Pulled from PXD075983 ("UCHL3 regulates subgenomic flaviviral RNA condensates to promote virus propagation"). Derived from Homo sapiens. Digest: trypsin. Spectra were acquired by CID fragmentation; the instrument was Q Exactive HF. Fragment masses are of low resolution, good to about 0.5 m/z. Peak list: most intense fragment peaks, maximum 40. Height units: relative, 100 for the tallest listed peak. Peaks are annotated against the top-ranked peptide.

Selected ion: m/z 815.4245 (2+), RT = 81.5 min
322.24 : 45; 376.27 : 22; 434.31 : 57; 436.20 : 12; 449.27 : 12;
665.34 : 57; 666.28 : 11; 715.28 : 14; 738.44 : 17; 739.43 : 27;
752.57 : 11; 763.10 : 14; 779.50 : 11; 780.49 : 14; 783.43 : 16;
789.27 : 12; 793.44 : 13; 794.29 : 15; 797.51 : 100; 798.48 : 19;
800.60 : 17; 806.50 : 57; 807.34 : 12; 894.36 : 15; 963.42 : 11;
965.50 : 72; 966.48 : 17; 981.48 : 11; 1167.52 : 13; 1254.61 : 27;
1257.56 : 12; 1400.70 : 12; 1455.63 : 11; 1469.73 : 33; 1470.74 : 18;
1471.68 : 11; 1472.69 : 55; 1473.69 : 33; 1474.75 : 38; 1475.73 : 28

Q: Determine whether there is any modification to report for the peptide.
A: Yes, report a TMTpro tag on the N-terminus.

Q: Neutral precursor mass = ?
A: Subtract 1.00728 from the m/z and multiply the result by 2: 1628.834 Da.

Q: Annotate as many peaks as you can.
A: y9 (965.50), y11 (1167.52), y12 (1254.61), b1 (376.27), b4 (665.34), b5 (752.57), b7 (894.36), b8 (981.48), b10 (1257.56), b12 (1455.63), b8-H2O (963.42), p-H2O++ (806.50), b4 M+1 (666.28), y9 M+1 (966.48)

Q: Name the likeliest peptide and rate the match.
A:
1. [TMTpro]-ASSDSAASFEVVR, secure, 99%

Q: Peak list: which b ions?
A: b1, b4, b5, b7, b8, b10 and b12.

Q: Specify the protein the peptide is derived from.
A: Zinc finger protein 106 (ZNF106, Q9H2Y7), residues 418 to 430.

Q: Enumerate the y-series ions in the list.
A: y9, y11 and y12.